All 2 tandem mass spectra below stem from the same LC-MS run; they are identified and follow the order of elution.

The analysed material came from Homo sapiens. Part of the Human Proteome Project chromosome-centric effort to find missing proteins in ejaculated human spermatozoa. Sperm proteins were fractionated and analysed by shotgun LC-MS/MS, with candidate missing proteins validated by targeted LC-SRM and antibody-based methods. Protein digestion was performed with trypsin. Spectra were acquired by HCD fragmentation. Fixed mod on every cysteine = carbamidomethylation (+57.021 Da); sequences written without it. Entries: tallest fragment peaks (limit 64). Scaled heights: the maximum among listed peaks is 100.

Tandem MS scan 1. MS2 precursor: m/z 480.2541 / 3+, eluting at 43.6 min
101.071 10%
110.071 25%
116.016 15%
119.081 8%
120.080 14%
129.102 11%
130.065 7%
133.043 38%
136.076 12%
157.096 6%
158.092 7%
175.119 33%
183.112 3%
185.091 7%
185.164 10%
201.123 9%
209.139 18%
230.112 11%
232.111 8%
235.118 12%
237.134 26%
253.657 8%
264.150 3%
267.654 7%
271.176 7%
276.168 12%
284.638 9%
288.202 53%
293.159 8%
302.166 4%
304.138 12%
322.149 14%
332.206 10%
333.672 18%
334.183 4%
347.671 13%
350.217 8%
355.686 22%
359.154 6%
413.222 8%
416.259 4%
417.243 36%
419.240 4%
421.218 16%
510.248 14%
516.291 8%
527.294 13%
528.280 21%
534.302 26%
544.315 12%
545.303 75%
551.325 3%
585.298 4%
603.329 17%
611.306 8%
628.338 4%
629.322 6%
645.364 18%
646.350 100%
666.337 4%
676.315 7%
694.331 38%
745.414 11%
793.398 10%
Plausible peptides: {"SPHVLCVTQQ(+0.98)LR": 0.95, "SPHVLCVTQ(+0.98)QLR": 0.05}
Fragment assignments, taking the likeliest candidate: Q immonium = 101.071, H immonium = 110.071, C(cam) immonium = 133.043, a(2) = 157.096, y(1)-NH3 = 158.092, y(1) = 175.119, int VT-H2O = 183.112, b(2) = 185.091, int VT = 201.123, int HV-CO = 209.139, int TQ = 230.112, int PH = 235.118, int HV = 237.134, b(5)^2 = 267.654, y(2)-NH3 = 271.176, y(2) = 288.202, b(3)-H2O = 304.138, b(3) = 322.149, b(6)^2 = 347.671, int HVL = 350.217, int TQQ(+0.98) = 359.154, y(3) = 417.243, b(4) = 421.218, int HVLC = 510.248, b(5)-H2O = 516.291, y(4)-H2O = 527.294, y(4)-NH3 = 528.280, b(5) = 534.302, y(4) = 545.303, y(5)-H2O = 628.338, y(5)-NH3 = 629.322, y(5) = 646.350, a(6) = 666.337, b(6)-H2O = 676.315, b(6) = 694.331, y(6) = 745.414, b(7) = 793.398

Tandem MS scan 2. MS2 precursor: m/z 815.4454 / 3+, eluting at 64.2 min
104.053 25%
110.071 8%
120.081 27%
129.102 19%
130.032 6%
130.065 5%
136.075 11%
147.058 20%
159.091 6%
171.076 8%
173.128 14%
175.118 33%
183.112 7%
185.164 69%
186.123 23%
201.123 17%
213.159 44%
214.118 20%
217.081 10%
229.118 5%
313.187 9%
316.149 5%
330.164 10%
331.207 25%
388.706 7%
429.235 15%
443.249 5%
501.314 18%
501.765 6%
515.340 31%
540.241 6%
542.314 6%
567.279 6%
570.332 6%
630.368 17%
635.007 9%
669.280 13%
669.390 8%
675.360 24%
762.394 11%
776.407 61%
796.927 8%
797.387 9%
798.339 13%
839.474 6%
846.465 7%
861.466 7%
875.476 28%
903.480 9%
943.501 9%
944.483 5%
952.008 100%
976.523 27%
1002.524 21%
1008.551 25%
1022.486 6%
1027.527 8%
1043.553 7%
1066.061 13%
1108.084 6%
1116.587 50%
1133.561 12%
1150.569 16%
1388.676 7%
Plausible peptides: {"LVTDLPNVQEEIVNIHN(+0.98)ALRR": 0.90}
Fragment assignments: H immonium = 110.071, int VT-CO = 173.128, y(1) = 175.118, int VT-H2O = 183.112, a(2) = 185.164, int NV-CO = 186.123, int VT = 201.123, b(2) = 213.159, int NV = 214.118, int TD = 217.081, int DL = 229.118, int VTD = 316.149, int TDL = 330.164, b(4) = 429.235, y(4) = 515.340, b(5) = 542.314, y(5) = 630.368, y(13)^2 = 796.927, y(14)^2 = 846.465, y(15)^2 = 903.480, y(16)-NH3^2 = 943.501, y(16)^2 = 952.008, y(17)^2 = 1008.551, y(18)^2 = 1066.061, y(19)-NH3^2 = 1108.084, y(19)^2 = 1116.587